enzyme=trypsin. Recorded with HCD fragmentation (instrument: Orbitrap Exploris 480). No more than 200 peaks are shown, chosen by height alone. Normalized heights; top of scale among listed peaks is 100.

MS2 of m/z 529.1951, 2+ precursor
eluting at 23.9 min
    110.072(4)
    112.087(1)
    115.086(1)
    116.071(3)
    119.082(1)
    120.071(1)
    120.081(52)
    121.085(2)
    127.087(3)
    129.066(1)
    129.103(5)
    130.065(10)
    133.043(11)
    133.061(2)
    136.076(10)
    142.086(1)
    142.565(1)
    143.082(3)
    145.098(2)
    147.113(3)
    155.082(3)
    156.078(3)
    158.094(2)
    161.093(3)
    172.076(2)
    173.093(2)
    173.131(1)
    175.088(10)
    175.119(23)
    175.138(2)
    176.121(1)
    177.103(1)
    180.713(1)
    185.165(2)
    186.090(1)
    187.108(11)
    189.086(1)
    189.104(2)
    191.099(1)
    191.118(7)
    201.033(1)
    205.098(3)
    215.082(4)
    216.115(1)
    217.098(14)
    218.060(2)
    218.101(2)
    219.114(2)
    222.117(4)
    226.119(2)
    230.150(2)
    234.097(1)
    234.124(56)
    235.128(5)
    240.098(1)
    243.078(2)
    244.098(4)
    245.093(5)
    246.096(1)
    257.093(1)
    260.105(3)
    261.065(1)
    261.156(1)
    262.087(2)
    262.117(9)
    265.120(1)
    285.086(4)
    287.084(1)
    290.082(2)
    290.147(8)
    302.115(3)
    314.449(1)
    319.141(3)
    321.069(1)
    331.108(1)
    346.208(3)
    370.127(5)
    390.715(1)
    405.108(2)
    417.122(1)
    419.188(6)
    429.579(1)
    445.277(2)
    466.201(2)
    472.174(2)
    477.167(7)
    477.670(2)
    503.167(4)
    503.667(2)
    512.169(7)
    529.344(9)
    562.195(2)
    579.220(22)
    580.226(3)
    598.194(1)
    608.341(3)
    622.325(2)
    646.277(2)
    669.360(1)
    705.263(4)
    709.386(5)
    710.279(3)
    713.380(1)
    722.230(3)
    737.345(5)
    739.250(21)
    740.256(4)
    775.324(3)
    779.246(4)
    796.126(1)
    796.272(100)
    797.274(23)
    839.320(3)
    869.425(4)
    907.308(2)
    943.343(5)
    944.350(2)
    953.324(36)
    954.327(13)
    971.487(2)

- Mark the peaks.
  112.087 = R-NH3 immonium, 120.081 = F immonium, 121.085 = F immonium isotope, 133.043 = C(cam) immonium, 158.094 = y1-NH3, 175.119 = y1, 176.121 = y1 isotope, 177.103 = FG-CO internal, 205.098 = FG internal, 218.060 = GC(+57.02) internal, 234.124 = a2, 235.128 = a2 isotope, 245.093 = b2-NH3, 246.096 = b2-NH3 isotope, 262.087 = C(+57.02)E-CO internal, 262.117 = b2, 290.082 = C(+57.02)E internal, 290.147 = y2, 302.115 = b3-NH3, 319.141 = b3, 321.069 = C(+57.02)C(+57.02) internal, 370.127 = y5^2+, 405.108 = C(+57.02)ED internal, 419.188 = y3, 472.174 = y7^2+, 562.195 = y4-NH3, 579.220 = y4, 580.226 = y4 isotope, 722.230 = y5-NH3, 739.250 = y5, 740.256 = y5 isotope, 779.246 = y6-NH3, 796.272 = y6, 797.274 = y6 isotope, 943.343 = y7, 944.350 = y7 isotope

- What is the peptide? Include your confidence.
  NFGC(+57.02)C(+57.02)EDR
Match probability: 99%

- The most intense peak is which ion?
  That's y6 at m/z 796.272, in other words the last 6 residues (GCCEDR), charge 1+.

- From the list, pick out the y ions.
  y1, y2, y3, y4, y5, y6 and y7.

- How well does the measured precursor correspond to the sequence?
  +0.3 ppm, based on a calculated m/z of 529.1949.

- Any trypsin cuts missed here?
  No, none.